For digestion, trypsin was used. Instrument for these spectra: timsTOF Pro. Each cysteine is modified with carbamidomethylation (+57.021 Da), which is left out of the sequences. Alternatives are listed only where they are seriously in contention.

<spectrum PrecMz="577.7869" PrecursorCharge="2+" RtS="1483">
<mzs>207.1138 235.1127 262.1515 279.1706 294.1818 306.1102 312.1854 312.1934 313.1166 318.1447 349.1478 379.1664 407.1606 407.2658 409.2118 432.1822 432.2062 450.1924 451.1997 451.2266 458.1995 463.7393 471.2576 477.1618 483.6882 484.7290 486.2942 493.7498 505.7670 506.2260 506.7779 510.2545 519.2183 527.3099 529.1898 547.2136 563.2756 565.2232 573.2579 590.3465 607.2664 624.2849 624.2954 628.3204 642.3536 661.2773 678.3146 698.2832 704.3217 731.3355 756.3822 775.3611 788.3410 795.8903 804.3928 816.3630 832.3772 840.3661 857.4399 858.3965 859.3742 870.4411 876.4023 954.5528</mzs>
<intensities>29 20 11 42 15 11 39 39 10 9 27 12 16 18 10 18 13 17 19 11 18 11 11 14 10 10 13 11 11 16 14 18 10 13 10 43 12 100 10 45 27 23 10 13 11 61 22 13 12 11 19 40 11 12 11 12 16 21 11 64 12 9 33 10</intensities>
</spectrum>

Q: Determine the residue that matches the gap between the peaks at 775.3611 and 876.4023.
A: The residue mass of threonine (T) is 101.0477, which matches the gap of 101.0412.

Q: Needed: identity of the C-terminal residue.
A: Residue: phenylalanine (F).

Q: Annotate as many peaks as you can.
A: [(279.1706, "y2"), (590.3465, "y5"), (349.1478, "b3"), (450.1924, "b4"), (565.2232, "b5"), (775.3611, "b7"), (876.4023, "b8"), (432.1822, "b4-H2O"), (547.2136, "b5-H2O"), (858.3965, "b8-H2O"), (859.3742, "b8-NH3"), (207.1138, "a2")]

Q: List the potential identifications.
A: AYNTDPITLF
Assignment confidence: very strong
Alternative assignments: nothing close

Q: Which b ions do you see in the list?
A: b3, b4, b5, b7 and b8.

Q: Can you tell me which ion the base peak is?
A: Ion b5 is the peak at m/z 565.2232: the first 5 residues (AYNTD), charge 1+.

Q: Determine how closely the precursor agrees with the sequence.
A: Expected m/z 577.7900; deviation -5.4 ppm.

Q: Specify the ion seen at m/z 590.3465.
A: m/z 590.3465 is y5: the last 5 residues (PITLF), charge 1+.